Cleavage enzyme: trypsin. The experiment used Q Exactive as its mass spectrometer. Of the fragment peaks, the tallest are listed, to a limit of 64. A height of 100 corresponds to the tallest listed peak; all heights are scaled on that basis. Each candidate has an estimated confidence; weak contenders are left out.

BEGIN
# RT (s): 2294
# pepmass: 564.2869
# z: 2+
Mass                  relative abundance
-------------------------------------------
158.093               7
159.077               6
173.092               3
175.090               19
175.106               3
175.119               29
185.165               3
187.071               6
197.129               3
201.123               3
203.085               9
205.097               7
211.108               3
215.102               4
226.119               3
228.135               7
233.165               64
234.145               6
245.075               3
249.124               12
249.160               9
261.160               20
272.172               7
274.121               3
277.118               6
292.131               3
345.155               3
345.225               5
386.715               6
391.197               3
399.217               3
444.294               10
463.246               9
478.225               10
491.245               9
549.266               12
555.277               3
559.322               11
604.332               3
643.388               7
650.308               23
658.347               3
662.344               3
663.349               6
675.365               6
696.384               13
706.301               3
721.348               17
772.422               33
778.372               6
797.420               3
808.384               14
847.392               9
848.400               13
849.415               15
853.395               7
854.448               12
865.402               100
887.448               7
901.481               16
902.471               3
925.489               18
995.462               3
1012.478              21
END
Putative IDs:
- AMAGTHDVLGR	very high, 99%
Chemical formula: C46H78N16O15S
Theoretical neutral mass: 1126.5553 Da
Explained intensity: 22%
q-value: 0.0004
Explained peaks:
y(1) 175.12
y(3) 345.23
y(4) 444.29
y(5) 559.32
y(6) 696.38
y(7) 797.42
y(7)^2 399.22
y(8) 854.45
y(9) 925.49
y(9)^2 463.25
b(2) 203.09
b(3) 274.12
y(1)-17 158.09
a(2) 175.09
precursor-18^2 555.28